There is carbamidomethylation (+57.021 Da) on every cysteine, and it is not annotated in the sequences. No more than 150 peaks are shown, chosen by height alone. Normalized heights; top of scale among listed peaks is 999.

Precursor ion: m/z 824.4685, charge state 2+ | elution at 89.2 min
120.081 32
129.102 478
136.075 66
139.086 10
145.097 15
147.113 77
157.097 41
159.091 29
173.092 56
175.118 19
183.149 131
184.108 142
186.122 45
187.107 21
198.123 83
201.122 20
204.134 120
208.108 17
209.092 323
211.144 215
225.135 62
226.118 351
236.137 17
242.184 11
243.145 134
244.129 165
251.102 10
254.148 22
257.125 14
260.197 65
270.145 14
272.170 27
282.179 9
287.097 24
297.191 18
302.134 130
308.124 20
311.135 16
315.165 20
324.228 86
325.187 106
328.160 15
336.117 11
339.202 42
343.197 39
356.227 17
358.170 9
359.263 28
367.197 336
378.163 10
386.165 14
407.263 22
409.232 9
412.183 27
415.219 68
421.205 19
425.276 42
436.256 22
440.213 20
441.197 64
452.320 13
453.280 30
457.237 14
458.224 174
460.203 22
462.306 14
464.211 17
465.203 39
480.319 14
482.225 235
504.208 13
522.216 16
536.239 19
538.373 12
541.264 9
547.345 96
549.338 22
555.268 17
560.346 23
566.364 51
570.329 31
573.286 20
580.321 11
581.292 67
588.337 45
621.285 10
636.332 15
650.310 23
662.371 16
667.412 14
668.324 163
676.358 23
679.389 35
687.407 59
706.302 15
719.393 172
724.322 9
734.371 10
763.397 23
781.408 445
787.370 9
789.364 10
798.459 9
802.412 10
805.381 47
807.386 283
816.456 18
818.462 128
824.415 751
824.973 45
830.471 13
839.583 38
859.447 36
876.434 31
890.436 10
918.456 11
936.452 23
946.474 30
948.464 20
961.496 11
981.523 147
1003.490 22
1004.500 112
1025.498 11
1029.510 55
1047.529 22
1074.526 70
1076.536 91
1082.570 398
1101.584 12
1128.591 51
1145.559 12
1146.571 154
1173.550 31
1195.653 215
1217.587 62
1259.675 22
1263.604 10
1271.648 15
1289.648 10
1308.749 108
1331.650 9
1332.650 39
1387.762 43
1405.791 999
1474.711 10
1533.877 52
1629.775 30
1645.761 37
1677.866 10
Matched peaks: 129.102: y1-H2O; 136.075: imm. Y; 147.113: y1; 225.135: b2-H2O; 226.118: b2-NH3; 242.184: y2-H2O; 243.145: b2; 260.197: y2; 324.228: int(PLI); 359.263: y3; 421.205: int(TYVG); 425.276: int(PLIT); 436.256: b4-NH3; 452.320: int(KPLI); 453.280: b4; 538.373: a5; 547.345: y5; 549.338: b5-NH3; 566.364: b5; 588.337: int(PLITY); 636.332: b12-H2O++; 662.371: y6; 667.412: b6; 687.407: int(PLITYV); 719.393: y7; 818.462: y8; 830.471: b7; 981.523: y9; 1082.570: y10; 1101.584: b10; 1195.653: y11; 1271.648: b12-H2O; 1308.749: y12; 1405.791: y13; 1533.877: y14
Proposed peptides:
- NKPLITYVGDSTVLK (99%)
PTMs: none
Formula: C75H126N18O23
Calculated monoisotopic mass: 1646.9243 Da
Precursor error: -1.1 ppm
Cleavages seen: 13 of 14
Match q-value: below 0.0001
Protein: Embigin (Emb, O88775)
Position in protein: 165-179
Precursor neutral mass: 1646.922 Da
Probably co-isolated: TAAANAAAGAAENAFRAP (2+), giving 173.092: b2; 187.107: y2; 244.129: b3; 315.165: b4; 946.474: y9; 1003.490: y10; 1074.526: y11

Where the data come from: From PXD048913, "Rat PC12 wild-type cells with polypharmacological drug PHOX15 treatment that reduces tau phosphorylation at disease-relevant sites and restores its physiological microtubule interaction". The sample originates from Rattus norvegicus. Enzyme used for proteolysis: trypsin. Mass spectrometer: Q Exactive.